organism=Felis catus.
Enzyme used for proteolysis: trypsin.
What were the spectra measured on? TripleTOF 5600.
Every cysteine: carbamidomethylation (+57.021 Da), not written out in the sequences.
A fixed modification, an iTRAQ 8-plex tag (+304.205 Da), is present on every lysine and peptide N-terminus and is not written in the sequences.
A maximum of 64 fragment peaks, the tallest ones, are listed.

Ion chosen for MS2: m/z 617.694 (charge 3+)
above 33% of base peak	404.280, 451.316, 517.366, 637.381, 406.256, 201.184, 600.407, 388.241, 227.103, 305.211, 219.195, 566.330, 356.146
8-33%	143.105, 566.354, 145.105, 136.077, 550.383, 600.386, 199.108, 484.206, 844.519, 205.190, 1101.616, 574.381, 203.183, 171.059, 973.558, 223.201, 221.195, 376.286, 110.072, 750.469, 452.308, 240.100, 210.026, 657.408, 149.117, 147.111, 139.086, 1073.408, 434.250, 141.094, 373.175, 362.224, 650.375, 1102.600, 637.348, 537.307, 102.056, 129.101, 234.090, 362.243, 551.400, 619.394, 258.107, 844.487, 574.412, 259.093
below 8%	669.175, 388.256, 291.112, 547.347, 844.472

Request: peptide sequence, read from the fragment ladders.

Neutral mass 1850.060 Da (precursor m/z 617.694, 3+).

y fragments, read from the C-terminus, starting with one water and one proton (19.018):
y1 451.316: +432.298 = K(+304.21)
y2 566.354: +115.038 = D
y3 637.381: +71.027 = A
y4 750.469: +113.088 = L/I
Gap between the last y ion and the whole peptide (MH+): 1100.60 = a gap, left open

Beginning at a proton (1.007), read the b ions from the N-terminus:
b1 404.280: +403.273 = V with the terminal +304.21
b2 517.366: +113.086 = L/I
b(n) 844.519: +327.153 = a gap, left open
b(n) 973.558: +129.039 = E
b(n) 1101.616: +128.058 = Q

From these steps alone: VL(327.153 Da)EQLADK. Read L as L or I.

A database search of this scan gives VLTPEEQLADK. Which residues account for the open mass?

327.153 = TPE (calculated 327.143)
The whole peptide comes to 1850.061 Da, against 1850.060 measured.

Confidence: high
Matched peaks: imm. E = 102.056; cleaved tag = 305.211; internal PEE = 356.146; a1 = 376.286; b1 = 404.280; y1 = 451.316; internal PEEQ = 484.206; b2 = 517.366; y2 = 566.354; b3-18 = 600.407; y3 = 637.381; y4 = 750.469; b5 = 844.519; b6 = 973.558; b7 = 1101.616